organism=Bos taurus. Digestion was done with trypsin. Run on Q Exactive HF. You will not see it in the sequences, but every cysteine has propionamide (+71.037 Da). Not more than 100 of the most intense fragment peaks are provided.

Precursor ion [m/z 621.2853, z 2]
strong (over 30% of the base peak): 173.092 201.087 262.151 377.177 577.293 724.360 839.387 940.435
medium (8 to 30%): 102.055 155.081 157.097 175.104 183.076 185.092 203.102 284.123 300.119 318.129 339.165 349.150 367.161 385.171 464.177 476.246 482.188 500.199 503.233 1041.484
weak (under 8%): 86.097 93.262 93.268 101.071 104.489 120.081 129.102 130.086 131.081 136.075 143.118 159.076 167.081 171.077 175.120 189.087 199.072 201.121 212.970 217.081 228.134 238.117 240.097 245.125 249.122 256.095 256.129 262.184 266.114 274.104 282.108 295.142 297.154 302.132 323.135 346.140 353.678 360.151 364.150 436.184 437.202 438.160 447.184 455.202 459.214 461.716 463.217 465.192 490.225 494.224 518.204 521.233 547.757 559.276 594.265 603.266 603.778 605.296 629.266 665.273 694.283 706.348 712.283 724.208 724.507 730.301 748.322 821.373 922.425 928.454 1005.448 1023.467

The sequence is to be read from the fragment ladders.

Neutral precursor mass: 1240.556 Da, from m/z 621.2853 at charge 2+.

y series, read from the C-terminus, beginning at water plus a proton (19.018):
y1 175.120: +156.102 = R
y2 262.151: +87.031 = S
y3 377.177: +115.026 = D
y4 476.246: +99.069 = V
y5 577.293: +101.047 = T
y6 724.360: +147.067 = F
y7 839.387: +115.027 = D
y8 940.435: +101.048 = T
y9 1041.484: +101.049 = T
Difference between MH+ and the last y ion: 200.08 = a gap that could be A + E

Series: b; read from: N-terminus; start: a proton (1.007):
b2 201.087: +200.080 = a gap that could be A + E
b3 302.132: +101.045 = T
b5 518.204: +216.072 = a gap that could be D + T, or E + S
b6 665.273: +147.069 = F

Together the steps give [gap 200.080]TTDFTVDSR, with each open stretch written as its mass.

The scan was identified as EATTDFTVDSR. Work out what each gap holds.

200.080 = EA (calculated 200.080)
Its calculated mass is 1240.557 Da, and the precursor gives 1240.556.

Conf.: 0.99
Interpreted peaks: 262.151 y2+, 724.360 y6+, 577.293 y5+, 839.387 y7+, 173.092 a2+, 940.435 y8+, 201.087 b2+, 377.177 y3+, 284.123 b3-H2O+, 1041.484 y9+, 476.246 y4+, 183.076 b2-H2O+, 185.092 int. TT-H2O, 300.119 int. TTD-H2O, 318.129 int. TTD, 203.102 int. TT, 500.199 b5-H2O+, 385.171 b4-H2O+, 102.055 a1+, 217.081 int. TD, 120.081 imm(F), 302.132 b3+, 821.373 y7-H2O+, 175.120 y1+, 364.150 int. TDF, 706.348 y6-H2O+, 922.425 y8-H2O+, 461.716 y8-H2O++, 1023.467 y9-H2O+, 245.125 y2-NH3+, 360.151 y3-NH3+, 547.757 y10-H2O++, 353.678 y6-H2O++, 518.204 b5+, 199.072 int. TD-H2O, 189.087 int. TD-CO, 346.140 int. TDF-H2O, 249.122 int. FT, 459.214 y4-NH3+, 463.217 int. DFTV, 201.121 int. TV, 665.273 b6+